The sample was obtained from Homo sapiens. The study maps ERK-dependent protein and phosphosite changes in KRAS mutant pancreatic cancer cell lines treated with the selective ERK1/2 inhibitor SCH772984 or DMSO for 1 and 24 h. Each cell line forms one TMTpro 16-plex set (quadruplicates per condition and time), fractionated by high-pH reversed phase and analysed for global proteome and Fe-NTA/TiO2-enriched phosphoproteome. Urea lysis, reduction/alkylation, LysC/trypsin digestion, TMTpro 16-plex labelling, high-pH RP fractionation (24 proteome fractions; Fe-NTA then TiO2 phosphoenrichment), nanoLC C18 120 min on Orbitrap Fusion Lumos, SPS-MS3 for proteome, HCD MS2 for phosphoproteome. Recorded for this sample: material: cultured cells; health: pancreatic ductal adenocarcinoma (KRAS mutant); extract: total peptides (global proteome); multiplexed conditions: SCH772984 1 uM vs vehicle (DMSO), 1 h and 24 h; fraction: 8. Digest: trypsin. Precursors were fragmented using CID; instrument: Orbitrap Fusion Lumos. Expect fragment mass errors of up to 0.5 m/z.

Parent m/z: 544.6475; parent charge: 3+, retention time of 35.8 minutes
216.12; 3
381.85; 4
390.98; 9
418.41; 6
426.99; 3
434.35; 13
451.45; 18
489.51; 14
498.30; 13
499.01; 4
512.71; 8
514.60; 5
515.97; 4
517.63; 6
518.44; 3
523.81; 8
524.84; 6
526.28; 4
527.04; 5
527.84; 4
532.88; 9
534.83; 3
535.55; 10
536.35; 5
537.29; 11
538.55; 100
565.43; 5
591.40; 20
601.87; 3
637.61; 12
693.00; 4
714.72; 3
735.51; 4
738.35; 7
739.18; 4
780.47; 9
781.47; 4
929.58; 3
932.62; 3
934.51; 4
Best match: [TMTpro]-IM[Oxidation]SQSQVSK[TMTpro]
Confidence: 0.99
Formula: C57[13C]14H124N14[15N]4O22S
Calculated monoisotopic mass: 1630.9209 Da
Matched intensity: 64%
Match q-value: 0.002
Protein: Double-strand break repair protein MRE11 (MRE11, P49959)
Measured neutral mass: 1630.921 Da
Order not fixed by the main ion series: S3-Q4
Fragment ions:
381.85	b4-H2O++
390.98	b4++
418.41	b1
426.99	y5++
434.35	b5++
451.45	y1
489.51	b6-H2O++
498.30	b6++
538.55	y2
565.43	b2
591.40	b8++
637.61	y3
780.47	b4
781.47	b4 13C